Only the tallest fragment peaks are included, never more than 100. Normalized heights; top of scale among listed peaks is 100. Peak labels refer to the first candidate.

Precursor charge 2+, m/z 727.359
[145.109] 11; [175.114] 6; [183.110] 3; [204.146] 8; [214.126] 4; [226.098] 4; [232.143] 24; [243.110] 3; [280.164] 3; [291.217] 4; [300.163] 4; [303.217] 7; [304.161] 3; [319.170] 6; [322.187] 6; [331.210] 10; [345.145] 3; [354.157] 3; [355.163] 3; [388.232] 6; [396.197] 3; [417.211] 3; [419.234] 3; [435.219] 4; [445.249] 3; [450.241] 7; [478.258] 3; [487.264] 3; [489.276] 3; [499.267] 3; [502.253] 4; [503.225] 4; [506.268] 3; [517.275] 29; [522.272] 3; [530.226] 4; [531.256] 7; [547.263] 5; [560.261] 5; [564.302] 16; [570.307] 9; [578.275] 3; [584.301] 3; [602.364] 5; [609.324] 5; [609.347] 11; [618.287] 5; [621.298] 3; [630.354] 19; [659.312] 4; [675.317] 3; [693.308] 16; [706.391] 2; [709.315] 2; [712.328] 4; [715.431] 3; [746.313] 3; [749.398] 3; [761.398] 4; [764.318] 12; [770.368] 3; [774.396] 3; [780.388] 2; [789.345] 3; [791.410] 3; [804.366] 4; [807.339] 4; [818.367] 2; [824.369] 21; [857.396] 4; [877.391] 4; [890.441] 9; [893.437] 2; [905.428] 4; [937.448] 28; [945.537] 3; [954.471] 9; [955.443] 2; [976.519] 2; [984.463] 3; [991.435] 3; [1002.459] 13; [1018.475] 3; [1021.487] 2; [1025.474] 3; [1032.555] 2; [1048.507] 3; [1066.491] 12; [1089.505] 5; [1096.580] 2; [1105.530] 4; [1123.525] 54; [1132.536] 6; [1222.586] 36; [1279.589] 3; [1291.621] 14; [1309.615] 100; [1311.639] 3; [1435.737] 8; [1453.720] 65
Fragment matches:
mz,ion
322.187,y2 +FR
450.241,y3 +Q
824.369,y6 +MEN
937.448,y7 +L
1066.491,y8 +E
1123.525,y9 +G
1222.586,y10 +V
232.143,b1 +[iTRAQ4plex]-S
331.210,b2 +V
388.232,b3 +G
517.275,b4 +E
630.354,b5 +L
761.398,b6 +M
890.441,b7 +E
1132.536,b9 +NQ
1279.589,b10 +F
547.263,y4-NH3
675.317,y5-H2O
807.339,y6-NH3
1048.507,y8-H2O
1105.530,y9-H2O
499.267,b4-H2O
204.146,a1
303.217,a2
489.276,a4
602.364,a5
1453.720,prec
145.109,whole tag
Candidate sequences:
1) [iTRAQ4plex]-SVGELMENQFR - 0.99
Chemical formula: C59[13C]3H100N17[15N]O20S
Calculated mass: 1452.7153 Da
Matched intensity: 49%
Bonds covered: 10 of 10
Protein match: DNA-directed RNA polymerase subunit beta (rpoB, B5ELX2)
Taxon: Acidithiobacillus ferrooxidans
Order taken from the database: none

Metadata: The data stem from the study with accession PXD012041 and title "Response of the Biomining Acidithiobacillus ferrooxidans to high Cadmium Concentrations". The sample originates from Acidithiobacillus ferrooxidans ATCC 53993. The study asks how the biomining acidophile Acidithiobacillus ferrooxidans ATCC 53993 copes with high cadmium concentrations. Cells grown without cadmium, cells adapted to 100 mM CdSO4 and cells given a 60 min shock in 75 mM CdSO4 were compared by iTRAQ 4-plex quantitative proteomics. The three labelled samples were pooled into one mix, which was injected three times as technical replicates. Conditions of this sample: strain: ATCC 53993; material: cells; itraq mix: control (114), adapted to 100 mM CdSO4 (115), 60 min shock in 75 mM CdSO4 (116). The proteins were cleaved with trypsin. The instrument used was TripleTOF 5600.